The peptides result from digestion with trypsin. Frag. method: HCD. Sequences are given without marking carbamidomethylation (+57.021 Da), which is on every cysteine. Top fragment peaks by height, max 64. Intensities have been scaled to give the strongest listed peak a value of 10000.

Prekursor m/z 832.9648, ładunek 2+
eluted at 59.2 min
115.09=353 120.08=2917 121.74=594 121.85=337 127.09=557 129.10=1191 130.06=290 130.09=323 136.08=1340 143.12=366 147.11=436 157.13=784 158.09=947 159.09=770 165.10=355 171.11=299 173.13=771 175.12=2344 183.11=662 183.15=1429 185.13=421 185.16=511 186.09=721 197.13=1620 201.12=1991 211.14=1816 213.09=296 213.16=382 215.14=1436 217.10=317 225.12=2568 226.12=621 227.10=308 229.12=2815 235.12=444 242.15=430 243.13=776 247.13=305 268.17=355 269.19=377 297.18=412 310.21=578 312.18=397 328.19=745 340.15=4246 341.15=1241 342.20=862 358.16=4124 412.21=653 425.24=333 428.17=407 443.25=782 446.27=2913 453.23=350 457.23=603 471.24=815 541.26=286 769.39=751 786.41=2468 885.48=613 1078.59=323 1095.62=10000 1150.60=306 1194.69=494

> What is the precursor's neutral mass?
With 1.00728 as the proton mass, (m/z − 1.00728) × 2 = 1663.915 Da.

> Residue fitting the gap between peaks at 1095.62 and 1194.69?
The two peaks differ by 99.07; this matches valine (V), residue mass 99.07.

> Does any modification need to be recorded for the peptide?
The answer is no.

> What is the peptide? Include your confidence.
ELDLVPIVPQDSIAR [0.99]

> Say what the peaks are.
175.12 y1; 446.27 y4; 786.41 y7; 885.48 y8; 1095.62 y10; 1194.69 y11; 243.13 b2; 358.16 b3; 471.24 b4; 158.09 y1-NH3; 769.39 y7-NH3; 1078.59 y10-NH3; 225.12 b2-H2O; 340.15 b3-H2O; 453.23 b4-H2O; 215.14 a2; 443.25 a4; 157.13 IA-CO internal; 173.13 SI-CO internal; 183.11 SI-H2O internal; 183.15 PI-CO internal; 185.13 IA internal; 185.16 LV-CO internal; 197.13 VP internal; 201.12 SI internal; 211.14 PI internal; 213.16 LV internal; 226.12 PQ internal; 229.12 LD internal; 310.21 LVP internal; 328.19 DLV internal; 341.15 PQD internal; 342.20 LDL internal; 425.24 DLVP internal; 428.17 PQDS internal; 541.26 PQDSI internal

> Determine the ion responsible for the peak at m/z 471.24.
The ion observed at m/z 471.24 is b4. It represents the first 4 residues (ELDL), charge 1+.

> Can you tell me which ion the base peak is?
m/z 1095.62 = y10; the last 10 residues (PIVPQDSIAR), charge 1+.

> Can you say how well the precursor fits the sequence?
The calculated m/z comes out at 832.9645, for an error of +0.3 ppm.